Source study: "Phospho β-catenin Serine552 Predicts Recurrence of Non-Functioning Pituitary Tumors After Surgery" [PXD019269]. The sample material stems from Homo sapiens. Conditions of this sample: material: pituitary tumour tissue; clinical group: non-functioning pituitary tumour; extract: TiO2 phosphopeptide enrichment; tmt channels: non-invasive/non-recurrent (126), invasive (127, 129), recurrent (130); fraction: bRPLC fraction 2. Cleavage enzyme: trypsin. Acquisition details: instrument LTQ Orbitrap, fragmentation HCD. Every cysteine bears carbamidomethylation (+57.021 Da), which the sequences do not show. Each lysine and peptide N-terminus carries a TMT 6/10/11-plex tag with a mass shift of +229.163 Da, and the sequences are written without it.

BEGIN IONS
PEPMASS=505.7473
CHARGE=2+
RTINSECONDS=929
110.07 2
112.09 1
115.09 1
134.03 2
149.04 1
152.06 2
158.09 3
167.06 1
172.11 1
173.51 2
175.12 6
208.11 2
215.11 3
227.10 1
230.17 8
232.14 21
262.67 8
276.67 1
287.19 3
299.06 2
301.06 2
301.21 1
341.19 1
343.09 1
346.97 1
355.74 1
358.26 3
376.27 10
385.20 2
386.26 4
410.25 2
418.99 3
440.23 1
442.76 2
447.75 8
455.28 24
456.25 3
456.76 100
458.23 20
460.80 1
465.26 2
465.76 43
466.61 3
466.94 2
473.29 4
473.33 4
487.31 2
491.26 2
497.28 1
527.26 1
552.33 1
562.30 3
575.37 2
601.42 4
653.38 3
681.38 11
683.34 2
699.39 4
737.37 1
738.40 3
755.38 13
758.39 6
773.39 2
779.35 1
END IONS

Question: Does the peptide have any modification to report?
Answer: Yes, the following: phosphorylation on S3.

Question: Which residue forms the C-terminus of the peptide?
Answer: Arginine, symbol R.

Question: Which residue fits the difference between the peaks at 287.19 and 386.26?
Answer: The residue mass of valine (V) is 99.07, which matches the gap of 99.07.

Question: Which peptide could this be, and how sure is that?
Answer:
1. GVS[+79.9663]PEGR (very strong)

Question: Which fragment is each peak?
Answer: 112.09 = imm. R-NH3; 158.09 = y1-NH3; 175.12 = y1; 215.11 = y2-NH3; 227.10 = internal-PE; 230.17 = tag ion; 232.14 = y2; 287.19 = b1; 358.26 = a2; 386.26 = b2; 440.23 = y4-H2O; 455.28 = b3-H3PO4; 456.76 = prec-H3PO4^2+; 458.23 = y4; 527.26 = y5-H3PO4; 552.33 = b4-H3PO4; 681.38 = b5-H3PO4; 738.40 = b6-H3PO4; 779.35 = b5

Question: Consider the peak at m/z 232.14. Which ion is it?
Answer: The ion observed at m/z 232.14 is y2. It represents the last 2 residues (GR), charge 1+.

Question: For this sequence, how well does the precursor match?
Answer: The deviation from the calculated m/z of 505.7471 is +0.4 ppm.

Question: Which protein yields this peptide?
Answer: Apical junction component 1 homolog (AJM1, C9J069), residues 482 to 488.

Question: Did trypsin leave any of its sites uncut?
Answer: Zero.